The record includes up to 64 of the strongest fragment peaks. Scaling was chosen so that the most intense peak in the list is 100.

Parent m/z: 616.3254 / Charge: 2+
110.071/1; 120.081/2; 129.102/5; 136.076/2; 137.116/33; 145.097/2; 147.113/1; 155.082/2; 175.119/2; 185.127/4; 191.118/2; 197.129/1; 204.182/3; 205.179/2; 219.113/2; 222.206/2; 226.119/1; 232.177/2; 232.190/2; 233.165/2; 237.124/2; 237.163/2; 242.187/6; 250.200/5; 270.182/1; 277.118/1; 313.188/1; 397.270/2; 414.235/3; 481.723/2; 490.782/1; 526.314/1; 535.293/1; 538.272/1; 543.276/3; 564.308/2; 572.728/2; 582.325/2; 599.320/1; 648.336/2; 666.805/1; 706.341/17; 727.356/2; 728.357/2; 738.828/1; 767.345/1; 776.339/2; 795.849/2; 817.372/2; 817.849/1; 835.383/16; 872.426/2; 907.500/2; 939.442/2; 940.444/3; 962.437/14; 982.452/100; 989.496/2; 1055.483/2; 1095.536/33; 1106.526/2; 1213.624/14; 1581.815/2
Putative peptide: K(+8)IFEYETQR(+10) (confidence 0.99)
Modifications: a heavy SILAC label on K1 and a heavy SILAC label on R9
Formula: C43[13C]12H84N8[15N]6O17
Theoretical neutral mass: 1230.6364 Da
Share of listed intensity explained: 58%
Cleavages seen: 8 of 8
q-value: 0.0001
Protein's organism: Homo sapiens
Residues whose order the peaks leave open: none
Peak assignments:
| m/z | ion |
|---|---|
| 120.081 | immonium F |
| 136.076 | immonium Y |
| 185.127 | y1 |
| 222.206 | a2 |
| 232.190 | b2-H2O |
| 250.200 | b2 |
| 277.118 | int FE |
| 313.188 | y2 |
| 397.270 | b3 |
| 414.235 | y3 |
| 526.314 | b4 |
| 543.276 | y4 |
| 706.341 | y5 |
| 817.372 | y6-H2O |
| 835.383 | y6 |
| 982.452 | y7 |
| 1095.536 | y8 |

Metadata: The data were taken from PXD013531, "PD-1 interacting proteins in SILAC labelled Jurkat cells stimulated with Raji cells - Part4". The biological source of the sample is Homo sapiens. The sample: strain: Jurkat T cells with heavy-labelled Raji B cells; material: PD-1-OST affinity-purified complexes from cell lysate; extract: Strep-Tactin affinity purification. Proteins were digested with trypsin. MS instrument: Orbitrap Fusion Lumos. Peaks come from MaxQuant's processed lists, in which most multiply charged fragments are given as 1+.